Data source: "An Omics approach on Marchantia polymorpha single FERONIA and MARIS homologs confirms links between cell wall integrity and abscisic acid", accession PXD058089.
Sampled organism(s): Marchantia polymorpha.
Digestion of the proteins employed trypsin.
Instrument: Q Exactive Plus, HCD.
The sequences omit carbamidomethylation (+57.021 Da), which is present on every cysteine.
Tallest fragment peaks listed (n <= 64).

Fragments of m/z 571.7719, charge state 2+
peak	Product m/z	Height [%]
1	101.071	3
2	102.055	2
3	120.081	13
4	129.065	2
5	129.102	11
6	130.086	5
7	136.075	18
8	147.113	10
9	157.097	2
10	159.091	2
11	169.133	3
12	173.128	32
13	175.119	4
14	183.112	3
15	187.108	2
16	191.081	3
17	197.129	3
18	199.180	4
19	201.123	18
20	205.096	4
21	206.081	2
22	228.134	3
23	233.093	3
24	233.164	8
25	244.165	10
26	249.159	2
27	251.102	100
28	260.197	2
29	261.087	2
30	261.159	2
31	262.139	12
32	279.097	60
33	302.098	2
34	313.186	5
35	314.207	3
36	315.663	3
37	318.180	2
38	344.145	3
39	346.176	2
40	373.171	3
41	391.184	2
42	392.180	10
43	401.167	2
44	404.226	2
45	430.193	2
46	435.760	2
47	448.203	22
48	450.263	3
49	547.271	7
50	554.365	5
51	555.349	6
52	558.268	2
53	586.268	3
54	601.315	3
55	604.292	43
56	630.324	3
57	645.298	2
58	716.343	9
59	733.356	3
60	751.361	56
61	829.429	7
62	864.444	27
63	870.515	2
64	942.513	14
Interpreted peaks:
m/z 147.113: y1
m/z 262.139: y2
m/z 391.184: y3
m/z 448.203: y4
m/z 547.271: y5
m/z 604.292: y6
m/z 751.361: y7
m/z 864.444: y8
m/z 279.097: b2
m/z 392.180: b3
m/z 129.102: y1-H2O
m/z 130.086: y1-NH3
m/z 373.171: y3-H2O
m/z 430.193: y4-H2O
m/z 733.356: y7-H2O
m/z 261.087: b2-H2O
m/z 251.102: a2
m/z 157.097: int. GV
m/z 205.096: int. FG
m/z 233.164: int. LF-CO
m/z 261.159: int. LF
m/z 302.098: int. GED
m/z 318.180: int. LFG
m/z 401.167: int. VGED
m/z 102.055: E immonium
m/z 120.081: F immonium
m/z 136.075: Y immonium
Best match: DYLFGVGEDK, 99%
Molecular formula: C52H75N11O18
Share of listed intensity explained: 70%
Bond coverage: 8 of 9
Measured neutral mass: 1141.529 Da
Stretches of unproven order: D1-Y2